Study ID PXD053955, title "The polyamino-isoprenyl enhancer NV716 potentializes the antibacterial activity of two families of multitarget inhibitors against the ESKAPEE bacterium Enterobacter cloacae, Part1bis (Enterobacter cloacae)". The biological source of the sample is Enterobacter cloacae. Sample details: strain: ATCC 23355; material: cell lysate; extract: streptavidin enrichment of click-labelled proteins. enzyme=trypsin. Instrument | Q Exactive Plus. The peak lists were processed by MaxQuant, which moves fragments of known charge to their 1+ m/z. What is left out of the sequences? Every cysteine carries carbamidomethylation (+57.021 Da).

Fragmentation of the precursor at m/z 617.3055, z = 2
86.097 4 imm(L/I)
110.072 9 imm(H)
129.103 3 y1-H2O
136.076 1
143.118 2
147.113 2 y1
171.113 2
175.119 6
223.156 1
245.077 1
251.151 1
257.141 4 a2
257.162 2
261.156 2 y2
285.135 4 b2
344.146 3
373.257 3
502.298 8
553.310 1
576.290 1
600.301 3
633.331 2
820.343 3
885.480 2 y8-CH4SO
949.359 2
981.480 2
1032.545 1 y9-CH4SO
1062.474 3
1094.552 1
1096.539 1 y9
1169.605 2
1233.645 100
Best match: HFSVNQM[+15.9949]INK - 90%
Modifications: oxidation on M7 | Error: -0.6 ppm | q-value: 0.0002 | Protein match: Tyrosine--tRNA ligase (tyrS, A0AB37VG51) | Position in protein: 145-154 | Protein's organism: Enterobacter cloacae | Measured neutral mass: 1232.596 Da | Residues the ladder does not order: S3-I8